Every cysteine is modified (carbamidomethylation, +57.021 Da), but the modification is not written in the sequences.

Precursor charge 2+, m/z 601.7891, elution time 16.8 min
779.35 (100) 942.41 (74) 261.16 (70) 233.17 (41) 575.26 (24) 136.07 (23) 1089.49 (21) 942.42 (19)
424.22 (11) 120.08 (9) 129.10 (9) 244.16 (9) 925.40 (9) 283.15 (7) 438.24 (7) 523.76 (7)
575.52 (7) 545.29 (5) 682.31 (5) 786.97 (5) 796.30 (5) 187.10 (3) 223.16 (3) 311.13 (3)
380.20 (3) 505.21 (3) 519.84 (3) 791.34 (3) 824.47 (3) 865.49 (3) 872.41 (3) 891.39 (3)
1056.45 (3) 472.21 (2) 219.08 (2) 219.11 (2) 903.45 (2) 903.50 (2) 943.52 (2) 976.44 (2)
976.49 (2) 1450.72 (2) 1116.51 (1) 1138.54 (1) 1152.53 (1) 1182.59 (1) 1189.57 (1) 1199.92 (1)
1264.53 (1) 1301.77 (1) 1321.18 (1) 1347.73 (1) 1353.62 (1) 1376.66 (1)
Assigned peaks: y3 at 438.24 | y5 at 682.31 | y6 at 779.35 | y7 at 942.42 | y8 at 1089.49 | b2 at 261.16 | b3 at 424.22 | b8 at 1056.45 | y1-H2O at 129.10 | y7-NH3 at 925.40 | a2 at 233.17 | imm F at 120.08 | imm Y at 136.07
Plausible peptides:
#1 IFYPDEYQK, very strong
Chemical formula: C58H79N11O17 | Monoisotopic mass: 1201.5655 Da | Cleavages seen: 6 of 8 | Precursor neutral mass: 1201.564 Da | Order not fixed by the main ion series: D5-E6, Y7-Q8

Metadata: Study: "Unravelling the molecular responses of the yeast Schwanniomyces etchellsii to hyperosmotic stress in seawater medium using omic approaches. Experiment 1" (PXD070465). Experimental condition: organism: Schwanniomyces etchellsii; strain: CECT 11406; material: yeast cells. Peptides were produced with trypsin as the protease. Measurements were performed with TripleTOF 6600+ as the instrument.